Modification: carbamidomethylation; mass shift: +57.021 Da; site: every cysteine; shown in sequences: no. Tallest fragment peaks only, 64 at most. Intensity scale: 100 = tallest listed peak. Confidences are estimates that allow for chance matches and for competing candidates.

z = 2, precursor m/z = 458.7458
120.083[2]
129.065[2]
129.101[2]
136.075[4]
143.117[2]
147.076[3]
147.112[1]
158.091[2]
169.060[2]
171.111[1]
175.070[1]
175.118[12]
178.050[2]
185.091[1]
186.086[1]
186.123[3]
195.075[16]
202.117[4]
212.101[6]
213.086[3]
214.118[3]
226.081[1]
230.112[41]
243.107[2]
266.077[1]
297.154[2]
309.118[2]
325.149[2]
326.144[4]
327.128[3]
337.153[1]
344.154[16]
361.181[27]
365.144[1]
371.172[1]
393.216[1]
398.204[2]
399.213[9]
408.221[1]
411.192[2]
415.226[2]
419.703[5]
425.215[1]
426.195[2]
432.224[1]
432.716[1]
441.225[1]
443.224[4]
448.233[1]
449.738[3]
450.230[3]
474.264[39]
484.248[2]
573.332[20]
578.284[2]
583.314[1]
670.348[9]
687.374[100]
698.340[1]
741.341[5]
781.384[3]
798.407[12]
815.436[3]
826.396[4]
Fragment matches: 143.117 (int LG-CO), 158.091 (y1-NH3), 171.111 (int LG), 175.118 (y1), 186.123 (int NV-CO), 202.117 (a2), 212.101 (b2-H2O), 213.086 (b2-NH3), 214.118 (int NV), 230.112 (b2), 243.107 (int QN), 326.144 (b3-H2O), 327.128 (b3-NH3), 344.154 (b3), 361.181 (y3), 399.213 (y7-H2O++), 408.221 (y7++), 415.226 (a4), 425.215 (b4-H2O), 426.195 (b4-NH3), 443.224 (b4), 449.738 (parent-H2O++), 450.230 (parent-NH3++), 474.264 (y4), 573.332 (y5), 670.348 (y6-NH3), 687.374 (y6), 798.407 (y7-NH3), 815.436 (y7)
Ranking:
1. TQNVLGER (firm)
Molecular formula: C37H65N13O14
Theoretical neutral mass: 915.4774 Da
Bond coverage: 6 of 7
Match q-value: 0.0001
Species: Caenorhabditis elegans
Measured neutral mass: 915.477 Da
Order not shown by the fragments: G6-E7

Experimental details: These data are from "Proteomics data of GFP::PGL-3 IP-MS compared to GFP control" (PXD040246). The sample was prepared from Caenorhabditis elegans. Sample conditions: material: embryos; treatment: heat stress (26 °C); extract: GFP-Trap immunoprecipitation. Cleavage enzyme: trypsin. Recorded with HCD fragmentation (instrument: Orbitrap Exploris 480).